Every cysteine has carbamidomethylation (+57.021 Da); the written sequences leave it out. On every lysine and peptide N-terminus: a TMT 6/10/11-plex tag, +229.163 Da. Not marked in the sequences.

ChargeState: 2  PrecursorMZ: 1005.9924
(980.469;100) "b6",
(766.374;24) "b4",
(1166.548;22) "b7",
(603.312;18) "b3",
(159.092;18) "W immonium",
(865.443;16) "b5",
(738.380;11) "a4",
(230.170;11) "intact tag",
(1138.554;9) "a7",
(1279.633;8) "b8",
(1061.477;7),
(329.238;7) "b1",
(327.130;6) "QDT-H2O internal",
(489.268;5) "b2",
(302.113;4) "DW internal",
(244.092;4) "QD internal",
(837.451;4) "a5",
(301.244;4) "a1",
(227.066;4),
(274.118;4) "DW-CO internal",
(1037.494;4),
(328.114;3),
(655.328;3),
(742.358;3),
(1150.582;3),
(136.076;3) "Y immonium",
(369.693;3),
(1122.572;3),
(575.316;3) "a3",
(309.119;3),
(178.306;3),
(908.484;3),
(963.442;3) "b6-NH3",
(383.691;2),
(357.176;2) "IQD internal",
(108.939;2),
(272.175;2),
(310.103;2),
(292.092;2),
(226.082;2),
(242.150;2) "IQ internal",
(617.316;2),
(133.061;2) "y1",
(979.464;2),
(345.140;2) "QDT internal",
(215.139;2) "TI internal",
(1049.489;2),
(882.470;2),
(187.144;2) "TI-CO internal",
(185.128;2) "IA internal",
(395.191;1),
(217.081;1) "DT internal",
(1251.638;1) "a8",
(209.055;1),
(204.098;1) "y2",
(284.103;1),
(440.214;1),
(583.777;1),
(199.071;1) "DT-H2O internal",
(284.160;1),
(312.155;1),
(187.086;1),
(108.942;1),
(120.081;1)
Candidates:
1. VCNYVDWIQDTIAAN (0.99)
Monoisotopic mass: 2009.9720 Da
Bond coverage: 10 of 14
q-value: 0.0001
Neutral mass: 2009.970 Da
Order not fixed by the main ion series: Q9-A13

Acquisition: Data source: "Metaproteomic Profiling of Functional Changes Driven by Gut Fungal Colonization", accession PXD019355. In terms of species, the sample is from Mus musculus. Sample conditions: material: jejunal tissue. Proteins were proteolysed with trypsin. Acquisition: HCD on Orbitrap Fusion Lumos.